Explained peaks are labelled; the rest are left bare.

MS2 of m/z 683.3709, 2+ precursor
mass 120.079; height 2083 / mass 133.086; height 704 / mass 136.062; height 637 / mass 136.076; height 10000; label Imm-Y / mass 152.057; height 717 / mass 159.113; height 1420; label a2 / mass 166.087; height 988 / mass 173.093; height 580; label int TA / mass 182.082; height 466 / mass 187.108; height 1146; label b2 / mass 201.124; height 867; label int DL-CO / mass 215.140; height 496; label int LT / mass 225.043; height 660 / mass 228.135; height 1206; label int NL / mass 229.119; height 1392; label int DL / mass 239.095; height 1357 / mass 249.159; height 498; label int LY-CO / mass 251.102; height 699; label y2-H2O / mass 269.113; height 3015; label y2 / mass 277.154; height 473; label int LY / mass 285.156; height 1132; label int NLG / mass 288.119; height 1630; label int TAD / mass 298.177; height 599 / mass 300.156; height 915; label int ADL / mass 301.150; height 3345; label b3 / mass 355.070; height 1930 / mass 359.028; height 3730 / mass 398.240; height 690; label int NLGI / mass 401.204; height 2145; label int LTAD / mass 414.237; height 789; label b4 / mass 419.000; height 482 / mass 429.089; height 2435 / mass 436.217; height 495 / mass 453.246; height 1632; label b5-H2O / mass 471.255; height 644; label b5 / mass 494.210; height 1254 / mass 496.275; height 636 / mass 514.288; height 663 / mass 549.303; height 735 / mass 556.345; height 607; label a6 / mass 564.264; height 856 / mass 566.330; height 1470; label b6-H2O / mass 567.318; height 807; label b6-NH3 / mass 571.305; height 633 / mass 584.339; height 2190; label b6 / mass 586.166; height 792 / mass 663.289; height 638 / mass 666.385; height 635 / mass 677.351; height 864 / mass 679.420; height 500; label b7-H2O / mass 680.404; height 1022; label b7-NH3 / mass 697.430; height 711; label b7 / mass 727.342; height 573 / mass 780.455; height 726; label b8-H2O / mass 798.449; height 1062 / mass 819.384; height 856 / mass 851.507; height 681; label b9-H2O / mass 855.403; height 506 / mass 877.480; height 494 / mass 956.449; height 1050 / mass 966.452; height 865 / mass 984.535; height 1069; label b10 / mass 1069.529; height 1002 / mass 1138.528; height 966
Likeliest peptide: SVNLGILTADLYS
Probability: 99%
Lower-ranked matches: -
Formula: C61H100N14O21
Calculated mass: 1364.7187 Da
Precursor mass error: +6.2 ppm
Matched intensity: 58%
Bond coverage: 8 of 12
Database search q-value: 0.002
Protein's organism: Homo sapiens
Residues the ladder does not order: S1-V2, T8-D10, Y12-S13

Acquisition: Sample: Homo sapiens. Recorded for this sample: strain: C1R.B*35:01; material: B-lymphoblastoid cells; genotype: transfected with HLA-B*35:01; treatment: uninfected; extract: HLA class I peptides immunopurified with W6/32 antibody; fraction: pool 1. Digestion enzyme: none used. Which instrument? Q Exactive.